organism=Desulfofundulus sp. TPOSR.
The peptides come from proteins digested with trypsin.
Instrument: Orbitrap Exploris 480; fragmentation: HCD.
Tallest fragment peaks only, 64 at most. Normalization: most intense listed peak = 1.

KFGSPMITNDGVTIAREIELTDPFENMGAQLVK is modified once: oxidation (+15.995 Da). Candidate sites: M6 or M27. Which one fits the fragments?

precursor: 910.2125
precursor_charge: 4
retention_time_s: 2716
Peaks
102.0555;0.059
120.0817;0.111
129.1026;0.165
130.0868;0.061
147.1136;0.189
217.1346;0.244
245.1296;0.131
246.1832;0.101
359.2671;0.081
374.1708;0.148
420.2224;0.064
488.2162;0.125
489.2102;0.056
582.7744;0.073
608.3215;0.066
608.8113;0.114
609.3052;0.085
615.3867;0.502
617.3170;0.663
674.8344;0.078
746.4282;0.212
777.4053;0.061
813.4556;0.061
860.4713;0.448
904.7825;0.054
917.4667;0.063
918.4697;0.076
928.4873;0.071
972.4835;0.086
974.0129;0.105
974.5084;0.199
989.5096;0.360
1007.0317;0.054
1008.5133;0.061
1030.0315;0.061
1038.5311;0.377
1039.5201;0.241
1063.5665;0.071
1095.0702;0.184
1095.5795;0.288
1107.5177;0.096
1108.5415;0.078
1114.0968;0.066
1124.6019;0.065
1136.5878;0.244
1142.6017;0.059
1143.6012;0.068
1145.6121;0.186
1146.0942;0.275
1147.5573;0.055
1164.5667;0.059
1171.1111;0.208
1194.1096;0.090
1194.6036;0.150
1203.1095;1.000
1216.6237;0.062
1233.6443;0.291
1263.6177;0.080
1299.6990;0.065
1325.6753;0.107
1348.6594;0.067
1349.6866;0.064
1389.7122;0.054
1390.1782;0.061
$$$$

The ion evidence from y(11)^2 at 617.3170, y(8) at 860.4713 and b(22)^2 at 1203.1095 matches a modified M6 and not a modification on M27. M6 bears the modification, and the peptide is KFGSPM[Oxidation]ITNDGVTIAREIELTDPFENMGAQLVK.

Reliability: 0.99
Identified fragments:
ion	m/z
y(1)	147.1136
y(2)	246.1832
y(3)	359.2671
y(6)	615.3867
y(7)	746.4282
y(8)	860.4713
y(9)	989.5096
y(10)	1136.5878
y(11)	1233.6443
y(11)^2	617.3170
y(12)	1348.6594
y(12)^2	674.8344
b(4)	420.2224
b(7)	777.4053
b(10)	1107.5177
b(11)^2	582.7744
b(12)	1263.6177
b(17)^2	917.4667
b(18)^2	974.0129
b(19)^2	1038.5311
b(20)^2	1095.0702
b(21)^2	1145.6121
b(22)^2	1203.1095
b(25)^2	1389.7122
b(32)^3	1164.5667
y(1)-18	129.1026
y(1)-17	130.0868
y(9)-17	972.4835
y(11)-17	1216.6237
y(11)-18^2	608.3215
y(11)-17^2	608.8113
b(9)-64	928.4873
b(19)-17^2	1030.0315
b(22)-18^2	1194.1096
b(22)-17^2	1194.6036
internal PF-28	217.1346
internal PF	245.1296
internal PFE	374.1708
internal PFEN	488.2162
imm E	102.0555
imm F	120.0817
b(18)^2 isotope	974.5084
b(20)^2 isotope	1095.5795